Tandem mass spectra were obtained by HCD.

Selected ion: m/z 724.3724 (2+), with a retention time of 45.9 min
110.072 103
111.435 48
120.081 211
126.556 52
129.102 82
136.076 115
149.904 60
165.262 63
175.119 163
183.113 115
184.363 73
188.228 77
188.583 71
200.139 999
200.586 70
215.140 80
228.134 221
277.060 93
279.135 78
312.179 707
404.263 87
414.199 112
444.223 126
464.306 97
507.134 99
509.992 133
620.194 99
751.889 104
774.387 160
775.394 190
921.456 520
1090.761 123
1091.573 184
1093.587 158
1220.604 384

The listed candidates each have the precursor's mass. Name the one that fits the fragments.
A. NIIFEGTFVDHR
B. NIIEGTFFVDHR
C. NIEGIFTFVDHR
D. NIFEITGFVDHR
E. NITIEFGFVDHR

Candidate C. b and y ion matches: 6 for A, 6 for B, 9 for C, 5 for D and 5 for E.

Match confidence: 99%
Fragment matches: [(175.119, "y1"), (312.179, "y2"), (774.387, "y6"), (921.456, "y7"), (1091.573, "y9"), (1220.604, "y10"), (228.134, "b2"), (414.199, "b4"), (775.394, "b7"), (200.139, "a2"), (110.072, "Imm-H"), (120.081, "Imm-F")]